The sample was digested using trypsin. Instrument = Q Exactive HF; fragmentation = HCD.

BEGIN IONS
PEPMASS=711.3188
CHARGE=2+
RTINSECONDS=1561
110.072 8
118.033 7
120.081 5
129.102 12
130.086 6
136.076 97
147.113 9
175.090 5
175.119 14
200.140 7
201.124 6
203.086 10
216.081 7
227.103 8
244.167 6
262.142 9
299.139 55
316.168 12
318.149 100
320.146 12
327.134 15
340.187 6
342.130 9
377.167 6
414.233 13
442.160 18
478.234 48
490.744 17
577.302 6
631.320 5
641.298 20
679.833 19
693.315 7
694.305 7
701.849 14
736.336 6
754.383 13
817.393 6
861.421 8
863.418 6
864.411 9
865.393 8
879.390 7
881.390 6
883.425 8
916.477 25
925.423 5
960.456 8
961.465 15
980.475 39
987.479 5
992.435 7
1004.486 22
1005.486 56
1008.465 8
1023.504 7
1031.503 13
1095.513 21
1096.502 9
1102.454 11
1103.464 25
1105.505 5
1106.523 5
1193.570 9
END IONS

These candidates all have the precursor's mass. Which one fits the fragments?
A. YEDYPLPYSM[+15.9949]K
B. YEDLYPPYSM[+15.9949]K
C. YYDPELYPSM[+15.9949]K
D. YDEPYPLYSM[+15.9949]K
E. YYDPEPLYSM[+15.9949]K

YYDPELYPSM[+15.9949]K, candidate C.

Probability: 99%
Assignments:
m/z 147.11: y1
m/z 478.23: y4
m/z 641.30: y5
m/z 754.38: y6
m/z 883.43: y7
m/z 980.48: y8
m/z 490.74: y8++
m/z 1095.51: y9
m/z 327.13: b2
m/z 442.16: b3
m/z 129.10: y1-H2O
m/z 130.09: y1-NH3
m/z 414.23: y4-CH4SO
m/z 577.30: y5-CH4SO
m/z 916.48: y8-CH4SO
m/z 1031.50: y9-CH4SO
m/z 299.14: a2
m/z 340.19: int(PEL)
m/z 342.13: int(DPE)
m/z 136.08: Y immonium